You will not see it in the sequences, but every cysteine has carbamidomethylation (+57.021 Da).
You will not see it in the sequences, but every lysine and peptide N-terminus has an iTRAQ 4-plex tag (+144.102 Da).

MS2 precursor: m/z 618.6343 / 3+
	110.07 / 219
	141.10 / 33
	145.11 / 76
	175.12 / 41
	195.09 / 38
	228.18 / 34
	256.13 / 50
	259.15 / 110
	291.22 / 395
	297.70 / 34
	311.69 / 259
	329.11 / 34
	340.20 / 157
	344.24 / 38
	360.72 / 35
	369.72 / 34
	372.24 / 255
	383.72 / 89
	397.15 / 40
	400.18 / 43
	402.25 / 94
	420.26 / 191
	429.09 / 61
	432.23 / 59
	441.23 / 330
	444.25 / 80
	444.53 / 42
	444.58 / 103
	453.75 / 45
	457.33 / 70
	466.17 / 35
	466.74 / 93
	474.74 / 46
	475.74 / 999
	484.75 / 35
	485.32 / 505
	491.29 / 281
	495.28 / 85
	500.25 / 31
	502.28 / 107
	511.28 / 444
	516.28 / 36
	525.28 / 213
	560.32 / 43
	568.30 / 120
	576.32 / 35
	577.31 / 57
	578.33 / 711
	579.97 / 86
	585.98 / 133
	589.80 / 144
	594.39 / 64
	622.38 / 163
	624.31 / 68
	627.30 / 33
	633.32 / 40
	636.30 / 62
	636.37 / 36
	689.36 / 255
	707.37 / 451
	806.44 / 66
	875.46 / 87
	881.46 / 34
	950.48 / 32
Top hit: NIIHGSDS(+79.97)VESAEK
Estimated probability: 0.98
Other possibilities: nothing close
Modifications: phosphorylation on S8
Precursor error: -0.0 ppm
Share of listed intensity explained: 77%
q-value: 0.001
Source protein: Nucleoside diphosphate kinase A (NME1, P15531)
Position in protein: 115-128
Protein's organism: Homo sapiens
Order not shown by the fragments: none
Assignments:
	110.07 / 219 Imm-H
	141.10 / 33 unknown
	145.11 / 76 whole tag
	175.12 / 41 unknown
	195.09 / 38 int HG
	228.18 / 34 unknown
	256.13 / 50 unknown
	259.15 / 110 b1
	291.22 / 395 y1
	297.70 / 34 unknown
	311.69 / 259 b4^2
	329.11 / 34 unknown
	340.20 / 157 b5^2
	344.24 / 38 a2
	360.72 / 35 unknown
	369.72 / 34 unknown
	372.24 / 255 b2
	383.72 / 89 b6^2
	397.15 / 40 int HGSD
	400.18 / 43 unknown
	402.25 / 94 y2-H2O
	420.26 / 191 y2
	429.09 / 61 unknown
	432.23 / 59 b7-H2O^2
	441.23 / 330 b7^2
	444.25 / 80 unknown
	444.53 / 42 unknown
	444.58 / 103 unknown
	453.75 / 45 unknown
	457.33 / 70 a3
	466.17 / 35 unknown
	466.74 / 93 unknown
	474.74 / 46 unknown
	475.74 / 999 b8-H3PO4^2
	484.75 / 35 unknown
	485.32 / 505 b3
	491.29 / 281 y3
	495.28 / 85 unknown
	500.25 / 31 unknown
	502.28 / 107 unknown
	511.28 / 444 unknown
	516.28 / 36 unknown
	525.28 / 213 b9-H3PO4^2
	560.32 / 43 y4-H2O
	568.30 / 120 unknown
	576.32 / 35 unknown
	577.31 / 57 unknown
	578.33 / 711 y4
	579.97 / 86 unknown
	585.98 / 133 prec-H3PO4^3
	589.80 / 144 b10-H3PO4^2
	594.39 / 64 a4
	622.38 / 163 b4
	624.31 / 68 unknown
	627.30 / 33 unknown
	633.32 / 40 b11-H3PO4^2
	636.30 / 62 y11-H3PO4^2
	636.37 / 36 unknown
	689.36 / 255 y5-H2O
	707.37 / 451 y5
	806.44 / 66 y6
	875.46 / 87 y7-H3PO4
	881.46 / 34 b7
	950.48 / 32 b8-H3PO4

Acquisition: The biological material was derived from Homo sapiens. Sample conditions: strain: HCT116; material: cells; extract: IMAC phosphopeptide enrichment; itraq mix: metastatic clone (116, 117) and non-metastatic parent clone (114, 115). For digestion, trypsin was used. The spectra were recorded on LTQ Orbitrap Velos.